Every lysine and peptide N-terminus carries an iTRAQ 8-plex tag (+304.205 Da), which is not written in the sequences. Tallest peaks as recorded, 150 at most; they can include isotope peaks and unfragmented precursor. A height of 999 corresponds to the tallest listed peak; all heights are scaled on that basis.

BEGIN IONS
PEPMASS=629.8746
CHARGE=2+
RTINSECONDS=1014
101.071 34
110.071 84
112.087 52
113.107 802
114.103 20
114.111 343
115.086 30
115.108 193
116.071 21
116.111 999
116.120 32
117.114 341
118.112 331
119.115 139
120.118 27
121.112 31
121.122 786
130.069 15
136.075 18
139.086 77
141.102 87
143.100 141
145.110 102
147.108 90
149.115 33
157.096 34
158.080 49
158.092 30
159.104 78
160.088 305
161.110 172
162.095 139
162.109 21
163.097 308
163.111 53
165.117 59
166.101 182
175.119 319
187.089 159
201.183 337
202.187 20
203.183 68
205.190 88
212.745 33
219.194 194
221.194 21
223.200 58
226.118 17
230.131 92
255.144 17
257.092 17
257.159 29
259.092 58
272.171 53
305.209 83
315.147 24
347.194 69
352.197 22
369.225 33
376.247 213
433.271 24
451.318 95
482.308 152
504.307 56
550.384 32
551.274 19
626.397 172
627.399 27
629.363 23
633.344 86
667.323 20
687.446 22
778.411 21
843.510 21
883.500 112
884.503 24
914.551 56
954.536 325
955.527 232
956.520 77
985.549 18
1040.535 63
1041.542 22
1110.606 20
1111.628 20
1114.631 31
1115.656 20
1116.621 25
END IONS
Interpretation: AQEPLAAVR [almost certain]
Mods: only the fixed ones | Calculated mass: 1257.7348 Da | Precursor error: -0.1 ppm | Backbone bonds with an ion: 5 of 8 | Measured neutral mass: 1257.735 Da
Assignments:
| m/z | ion |
|---|---|
| 116.11 | reporter |
| 113.11 | reporter |
| 121.12 | reporter |
| 114.11 | reporter |
| 117.11 | reporter |
| 118.11 | reporter |
| 175.12 | y1 |
| 376.25 | b1 |
| 115.11 | reporter |
| 626.40 | y6 |
| 119.12 | reporter |
| 883.50 | y8 |
| 633.34 | b3 |
| 305.21 | cleaved tag |
| 504.31 | b2 |
| 112.09 | imm R-NH3 |
| 101.07 | imm Q |
| 369.23 | y7-H2O²⁺ |
| 116.12 | reporter |
| 121.11 | reporter |
| 158.09 | y1-NH3 |
| 257.16 | y2-NH3 |
| 627.40 | y6 13C |
| 120.12 | reporter |
| 884.50 | y8 13C |
| 114.10 | reporter |
| 985.55 | b7 |

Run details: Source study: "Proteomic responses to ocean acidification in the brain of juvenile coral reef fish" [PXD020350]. The sample derives from Acanthochromis polyacanthus. Sample conditions: material: whole brain; time: juvenile, 5 weeks old; extract: protein, tryptic peptides, SCX fractionated; mixed channels: control and elevated CO2 (short-term, long-term, inter-generational) for sensitive and tolerant parental phenotypes. The proteins were cleaved with trypsin. Spectra from Q Exactive HF.